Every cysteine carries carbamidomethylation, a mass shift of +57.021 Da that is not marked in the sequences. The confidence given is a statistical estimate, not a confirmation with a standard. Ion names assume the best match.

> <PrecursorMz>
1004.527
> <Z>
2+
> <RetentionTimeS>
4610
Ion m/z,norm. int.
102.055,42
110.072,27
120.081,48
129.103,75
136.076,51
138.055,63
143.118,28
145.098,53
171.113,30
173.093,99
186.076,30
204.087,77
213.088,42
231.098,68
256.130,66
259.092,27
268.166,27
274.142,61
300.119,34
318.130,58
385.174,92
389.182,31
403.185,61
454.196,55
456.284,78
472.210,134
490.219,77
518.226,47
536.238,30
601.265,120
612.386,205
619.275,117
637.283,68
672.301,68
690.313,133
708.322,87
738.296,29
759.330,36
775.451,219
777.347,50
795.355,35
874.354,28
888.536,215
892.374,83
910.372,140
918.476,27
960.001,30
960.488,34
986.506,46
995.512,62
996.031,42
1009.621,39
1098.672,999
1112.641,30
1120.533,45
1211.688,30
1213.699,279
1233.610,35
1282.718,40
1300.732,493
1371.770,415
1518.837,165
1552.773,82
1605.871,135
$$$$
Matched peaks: y5 at 456.284, y6 +R at 612.386, y7 +Y at 775.451, y8 +L at 888.536, y10 +PI at 1098.672, y11 +D at 1213.699, y12 +S at 1300.732, y13 +A at 1371.770, y14 +F at 1518.837, y15 +S at 1605.871, y17++ +TE at 918.476, b2 +TA at 173.093, b3 +T at 274.142, b4 +E at 403.185, b5 +S at 490.219, b6 +F at 637.283, b7 +A at 708.322, b8 +S at 795.355, b12 at 1233.610, b14 +YR at 1552.773, b18++ at 960.001, y2-H2O at 171.113, y12-H2O at 1282.718, b3-H2O at 256.130, b4-H2O at 385.174, b5-H2O at 472.210, b6-H2O at 619.275, b7-H2O at 690.313, b8-H2O at 777.347, b9-H2O at 892.374, a2 at 145.098, int(DP) at 213.088, int(TE) at 231.098, int(PVA) at 268.166, int(SDP) at 300.119, int(TES) at 318.130, E immonium at 102.055, F immonium at 120.081, Y immonium at 136.076
Rank 1: TATESFASDPILYRPVAVA [confident, 99%]
Mods: none
Calculated monoisotopic mass: 2007.0313 Da
Intensity explained: 80%
Bonds covered: 13 of 18
Taxon: Homo sapiens
Measured neutral mass: 2007.039 Da
Stretches of unproven order: T1-A2, P10-I11, P15-V18

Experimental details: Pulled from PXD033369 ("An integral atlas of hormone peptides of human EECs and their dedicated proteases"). The sample derives from Homo sapiens. Conditions of this sample: genotype: wild type. Sample preparation did not include digestion with a protease. What were the spectra measured on? Orbitrap Exploris 480.